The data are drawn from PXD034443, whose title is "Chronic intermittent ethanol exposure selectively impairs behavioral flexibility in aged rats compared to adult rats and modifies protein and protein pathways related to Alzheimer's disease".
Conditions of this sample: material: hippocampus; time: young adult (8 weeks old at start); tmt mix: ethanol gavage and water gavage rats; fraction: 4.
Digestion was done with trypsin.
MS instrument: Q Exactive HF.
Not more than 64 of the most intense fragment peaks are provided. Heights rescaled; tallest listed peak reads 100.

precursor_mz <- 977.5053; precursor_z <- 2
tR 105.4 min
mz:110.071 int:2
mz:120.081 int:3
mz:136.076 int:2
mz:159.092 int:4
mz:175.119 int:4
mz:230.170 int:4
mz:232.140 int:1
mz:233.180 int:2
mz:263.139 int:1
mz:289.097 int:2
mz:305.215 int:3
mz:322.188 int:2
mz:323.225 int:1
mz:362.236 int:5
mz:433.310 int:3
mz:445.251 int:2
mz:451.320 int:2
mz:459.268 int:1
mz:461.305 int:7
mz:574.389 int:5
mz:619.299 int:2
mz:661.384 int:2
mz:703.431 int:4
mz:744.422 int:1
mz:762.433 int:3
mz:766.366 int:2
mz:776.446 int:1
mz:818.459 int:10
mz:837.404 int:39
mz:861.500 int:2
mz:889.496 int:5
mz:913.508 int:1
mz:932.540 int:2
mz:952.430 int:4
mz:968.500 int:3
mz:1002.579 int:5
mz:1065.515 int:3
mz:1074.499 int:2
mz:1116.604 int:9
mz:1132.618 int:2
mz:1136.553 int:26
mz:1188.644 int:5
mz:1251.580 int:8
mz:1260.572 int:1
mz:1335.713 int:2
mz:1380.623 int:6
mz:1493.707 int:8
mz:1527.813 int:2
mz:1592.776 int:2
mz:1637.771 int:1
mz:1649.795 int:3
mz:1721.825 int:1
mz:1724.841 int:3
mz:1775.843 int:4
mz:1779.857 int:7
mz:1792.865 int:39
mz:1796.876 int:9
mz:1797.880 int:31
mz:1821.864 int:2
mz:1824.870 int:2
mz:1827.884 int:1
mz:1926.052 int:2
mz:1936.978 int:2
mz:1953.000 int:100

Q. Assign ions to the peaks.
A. {"y7": 837.404, "y10": 1136.553, "b5": 818.459, "y13": 1493.707, "y11": 1251.580, "b2": 461.305, "y12": 1380.623, "b1": 362.236, "b7": 1002.579, "b9": 1188.644, "b3": 574.389, "b6": 889.496, "y8": 952.430, "b4": 703.431, "y1": 175.119, "a2": 433.310, "precursor-H2O 2+": 968.500, "y9": 1065.515, "cleaved tag": 305.215, "Imm-F": 120.081, "y14": 1592.776, "a6": 861.500, "b10": 1335.713, "y6": 766.366, "y5": 619.299, "internal C[+57.0215]Q": 289.097, "y4": 459.268, "y2": 232.140}

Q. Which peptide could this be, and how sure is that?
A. [+304.2071]-GVLEDALDAFC[+57.0215]QVGR - 0.99

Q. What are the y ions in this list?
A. y1, y2, y4, y5, y6, y7, y8, y9, y10, y11, y12, y13 and y14.